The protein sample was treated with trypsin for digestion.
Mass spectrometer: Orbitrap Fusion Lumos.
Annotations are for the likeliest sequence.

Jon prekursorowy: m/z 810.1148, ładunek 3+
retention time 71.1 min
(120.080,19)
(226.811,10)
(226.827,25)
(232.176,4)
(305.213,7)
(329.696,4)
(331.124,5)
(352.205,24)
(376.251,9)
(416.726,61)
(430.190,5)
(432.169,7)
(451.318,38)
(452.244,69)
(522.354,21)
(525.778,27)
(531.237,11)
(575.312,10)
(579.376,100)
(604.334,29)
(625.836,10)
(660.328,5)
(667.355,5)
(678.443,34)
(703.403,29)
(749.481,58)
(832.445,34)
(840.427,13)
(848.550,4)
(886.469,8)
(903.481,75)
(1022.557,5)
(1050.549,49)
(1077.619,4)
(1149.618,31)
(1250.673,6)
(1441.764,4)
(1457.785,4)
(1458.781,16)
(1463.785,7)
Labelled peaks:
  120.080 immonium F
  305.213 tag ion
  331.124 internal TDN
  376.251 b1
  430.190 internal TDNV
  432.169 internal TTDN
  451.318 y1
  522.354 y2
  579.376 y3
  604.334 b4
  678.443 y4
  703.403 b5
  749.481 y5
  832.445 b6
  848.550 y6
  903.481 b7
  1022.557 a8
  1050.549 b8
  1077.619 y8
  1149.618 b9
  1250.673 b10
Proposed sequence: [TMTpro]-AGGNVEAFVTTDNVAVGAK[TMTpro]
Certainty: 0.99
Chemical formula: C94[13C]14H176N24[15N]4O34; Calculated monoisotopic mass: 2427.3255 Da; Intensity explained: 64%; Cleavages seen: 15 of 18; Observed mass: 2427.323 Da